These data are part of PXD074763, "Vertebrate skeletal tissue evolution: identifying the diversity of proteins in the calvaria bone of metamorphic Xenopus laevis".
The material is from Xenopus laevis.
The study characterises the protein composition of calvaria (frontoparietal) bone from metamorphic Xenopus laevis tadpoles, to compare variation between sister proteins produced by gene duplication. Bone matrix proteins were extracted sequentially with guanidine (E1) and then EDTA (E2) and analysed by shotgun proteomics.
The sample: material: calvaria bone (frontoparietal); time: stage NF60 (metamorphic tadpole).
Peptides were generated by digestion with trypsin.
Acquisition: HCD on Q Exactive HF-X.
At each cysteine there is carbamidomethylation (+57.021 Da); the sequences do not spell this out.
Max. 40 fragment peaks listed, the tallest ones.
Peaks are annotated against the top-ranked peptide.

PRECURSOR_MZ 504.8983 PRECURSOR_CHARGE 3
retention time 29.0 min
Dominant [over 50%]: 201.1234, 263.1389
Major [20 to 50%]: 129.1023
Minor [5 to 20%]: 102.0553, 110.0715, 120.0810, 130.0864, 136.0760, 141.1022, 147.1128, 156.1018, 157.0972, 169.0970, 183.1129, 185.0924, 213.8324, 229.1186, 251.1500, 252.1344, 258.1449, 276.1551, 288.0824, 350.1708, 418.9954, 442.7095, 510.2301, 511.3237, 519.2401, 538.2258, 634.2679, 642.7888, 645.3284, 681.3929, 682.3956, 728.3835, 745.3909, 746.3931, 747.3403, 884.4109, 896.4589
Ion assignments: {"201.1234": "a2", "129.1023": "y1-H2O", "110.0715": "Imm-H", "642.7888": "y11++", "147.1128": "y1", "442.7095": "y7++", "288.0824": "DGD internal", "634.2679": "y5", "130.0864": "y1-NH3", "102.0553": "Imm-E", "258.1449": "y2-H2O", "276.1551": "y2", "884.4109": "y7", "229.1186": "b2", "251.1500": "LH internal", "519.2401": "y4"}
Putative IDs:
1. DIDGDLHLDNEEK (prob. 99%)
PTMs: none
Precursor mass error: -0.6 ppm
Cleavages seen: 6 of 12
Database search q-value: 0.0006
Protein match: Matrix metalloproteinase-18-like (LOC108699276, A0A1L8FB35)
Stretches of unproven order: D1-I2, D3-L6, H7-L8, N10-E11